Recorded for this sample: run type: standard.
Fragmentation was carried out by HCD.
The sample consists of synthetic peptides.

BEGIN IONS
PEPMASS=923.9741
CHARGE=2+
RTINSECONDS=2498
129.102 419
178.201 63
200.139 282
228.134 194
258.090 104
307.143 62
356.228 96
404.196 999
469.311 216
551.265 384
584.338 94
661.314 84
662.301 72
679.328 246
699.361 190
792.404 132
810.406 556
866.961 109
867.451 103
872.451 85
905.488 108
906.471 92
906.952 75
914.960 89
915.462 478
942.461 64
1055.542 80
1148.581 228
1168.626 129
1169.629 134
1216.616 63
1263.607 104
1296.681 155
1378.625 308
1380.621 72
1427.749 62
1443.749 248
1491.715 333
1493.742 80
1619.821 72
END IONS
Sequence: NLKLDDNELIQFPC[Carbamidomethyl]K (confidence 99%)
Cleavages seen: 12 of 14
Neutral mass: 1845.934 Da
Order not shown by the fragments: N7-E8, C14-K15
Fragment annotation:
ion	m/z
y3	404.20
y13++	810.41
p-NH3++	915.46
y1-H2O	129.10
y4	551.27
y12	1491.72
y11	1378.63
a2	200.14
b12	1443.75
y5	679.33
y9	1148.58
b4	469.31
b2	228.13
b6	699.36
b11	1296.68
b10 isotope	1169.63
y6	792.40
b10	1168.63
y14++	866.96
y7	905.49
y10	1263.61
internal-PC[Carbamidomethyl]	258.09
b3	356.23
b5	584.34
p-H2O++	914.96
b9	1055.54
y5-NH3	662.30
y13	1619.82
b8	942.46
y2	307.14